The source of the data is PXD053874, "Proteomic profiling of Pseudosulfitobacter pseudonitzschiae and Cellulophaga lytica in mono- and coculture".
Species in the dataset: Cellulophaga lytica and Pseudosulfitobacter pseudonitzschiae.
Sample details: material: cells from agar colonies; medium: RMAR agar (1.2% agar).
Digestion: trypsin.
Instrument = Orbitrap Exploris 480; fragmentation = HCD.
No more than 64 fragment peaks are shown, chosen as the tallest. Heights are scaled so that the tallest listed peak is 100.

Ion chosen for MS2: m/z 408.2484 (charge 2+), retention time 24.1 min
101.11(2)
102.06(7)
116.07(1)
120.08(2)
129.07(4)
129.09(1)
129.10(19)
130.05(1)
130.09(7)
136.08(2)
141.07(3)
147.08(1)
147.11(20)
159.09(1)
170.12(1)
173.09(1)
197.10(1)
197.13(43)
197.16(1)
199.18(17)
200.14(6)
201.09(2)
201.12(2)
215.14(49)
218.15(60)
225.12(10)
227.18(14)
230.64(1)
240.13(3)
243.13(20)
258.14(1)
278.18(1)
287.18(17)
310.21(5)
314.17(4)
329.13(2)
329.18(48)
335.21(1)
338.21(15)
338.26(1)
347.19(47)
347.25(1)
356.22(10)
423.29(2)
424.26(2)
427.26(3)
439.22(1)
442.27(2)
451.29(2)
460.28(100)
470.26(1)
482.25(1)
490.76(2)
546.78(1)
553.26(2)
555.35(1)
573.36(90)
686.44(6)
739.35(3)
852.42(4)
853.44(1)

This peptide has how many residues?
The peptide is 7 residues long.

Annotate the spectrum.
101.11 K immonium
102.06 a1
129.10 y1-H2O
130.09 y1-NH3
147.11 y1
173.09 EA-CO internal
199.18 LL-CO internal
200.14 y2-H2O
201.09 EA internal
201.12 y2-NH3
215.14 a2
218.15 y2
225.12 b2-H2O
227.18 LL internal
230.64 y4++
243.13 b2
278.18 y5-H2O++
287.18 y5++
314.17 LEA internal
329.18 y3-H2O
335.21 y6-NH3++
338.21 b3-H2O
347.19 y3
356.22 b3
427.26 LLEA internal
442.27 y4-H2O
451.29 b4-H2O
460.28 y4
555.35 y5-H2O
573.36 y5
686.44 y6

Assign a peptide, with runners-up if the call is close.
ELLLEAK
Probability: 0.99

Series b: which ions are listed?
b2 and b3.

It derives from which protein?
Carbamoyl-phosphate synthase, large subunit (Celly_0164, F0RGH4, Cellulophaga lytica), residues 486 to 492; the same sequence is also encoded elsewhere (other genes: 1).

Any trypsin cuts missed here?
Missed cleavages: none.